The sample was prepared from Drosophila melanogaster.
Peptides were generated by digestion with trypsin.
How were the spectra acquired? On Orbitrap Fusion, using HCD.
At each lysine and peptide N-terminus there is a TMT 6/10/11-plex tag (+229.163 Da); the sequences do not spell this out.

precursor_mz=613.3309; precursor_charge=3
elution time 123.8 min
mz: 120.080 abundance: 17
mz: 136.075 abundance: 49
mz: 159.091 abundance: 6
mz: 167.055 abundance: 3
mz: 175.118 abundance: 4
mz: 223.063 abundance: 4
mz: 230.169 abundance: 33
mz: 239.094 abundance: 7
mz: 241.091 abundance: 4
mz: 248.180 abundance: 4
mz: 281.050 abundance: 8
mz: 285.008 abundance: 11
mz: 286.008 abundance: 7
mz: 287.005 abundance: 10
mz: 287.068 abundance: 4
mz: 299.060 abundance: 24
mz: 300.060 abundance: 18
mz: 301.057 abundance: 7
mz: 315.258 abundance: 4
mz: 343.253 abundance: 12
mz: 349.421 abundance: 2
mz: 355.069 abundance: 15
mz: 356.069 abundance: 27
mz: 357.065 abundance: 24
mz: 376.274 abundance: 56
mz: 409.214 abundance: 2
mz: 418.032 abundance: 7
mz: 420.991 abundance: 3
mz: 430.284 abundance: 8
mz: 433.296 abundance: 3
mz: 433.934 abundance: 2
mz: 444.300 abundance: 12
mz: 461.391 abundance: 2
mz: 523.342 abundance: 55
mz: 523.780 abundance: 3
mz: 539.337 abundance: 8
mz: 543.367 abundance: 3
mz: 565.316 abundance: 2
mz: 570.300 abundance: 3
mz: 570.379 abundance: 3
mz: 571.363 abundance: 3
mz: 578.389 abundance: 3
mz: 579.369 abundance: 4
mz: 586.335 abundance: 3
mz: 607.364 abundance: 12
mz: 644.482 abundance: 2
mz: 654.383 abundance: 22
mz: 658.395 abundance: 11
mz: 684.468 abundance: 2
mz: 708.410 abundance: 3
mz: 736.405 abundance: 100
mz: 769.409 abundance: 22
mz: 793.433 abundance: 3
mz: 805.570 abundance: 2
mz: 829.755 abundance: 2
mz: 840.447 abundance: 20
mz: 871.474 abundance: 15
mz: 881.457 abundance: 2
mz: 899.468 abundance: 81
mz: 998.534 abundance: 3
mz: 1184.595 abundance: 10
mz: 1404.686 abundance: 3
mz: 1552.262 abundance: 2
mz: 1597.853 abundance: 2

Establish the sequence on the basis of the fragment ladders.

Since the precursor at m/z 613.3309 has charge 3+, its neutral mass is 1836.971 Da.

Stepping through the y ions from the C-terminus, beginning from water plus a proton (19.018):
y1 376.274: +357.256 = K(+229.16)
y2 523.342: +147.068 = F
y3 654.383: +131.041 = M
y4 769.409: +115.026 = D
y5 840.447: +71.038 = A
Taking the last y ion from MH+ leaves 997.53 = a gap that this step does not resolve

Start at 1.007 (a proton) and follow the b series from the N-terminus:
b1 343.253: +342.246 = L/I with the terminal +229.16
b2 444.300: +101.047 = T
b3 607.364: +163.064 = Y
b4 736.405: +129.041 = E
b5 899.468: +163.063 = Y
b6 998.534: +99.066 = V
b(n) 1184.595: +186.061 = perhaps W, or A + D, or E + G (order unknown)
The whole peptide (MH+ - H2O) lies 635.37 above the last b ion, matching a gap that this step does not resolve

The peptide assignment is LTYEYVADMFK, for which the calculated mass is 1836.974 Da. Caveat: nothing in these steps tells L from I.

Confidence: 0.99
Annotation: y1 = 376.274, y2 = 523.342, y3 = 654.383, y4 = 769.409, y5 = 840.447, b1 = 343.253, b2 = 444.300, b3 = 607.364, b4 = 736.405, b5 = 899.468, b6 = 998.534, b8 = 1184.595, b5-H2O = 881.457, a1 = 315.258, a3 = 579.369, a4 = 708.410, a5 = 871.474, immonium F = 120.080, immonium Y = 136.075, intact tag = 230.169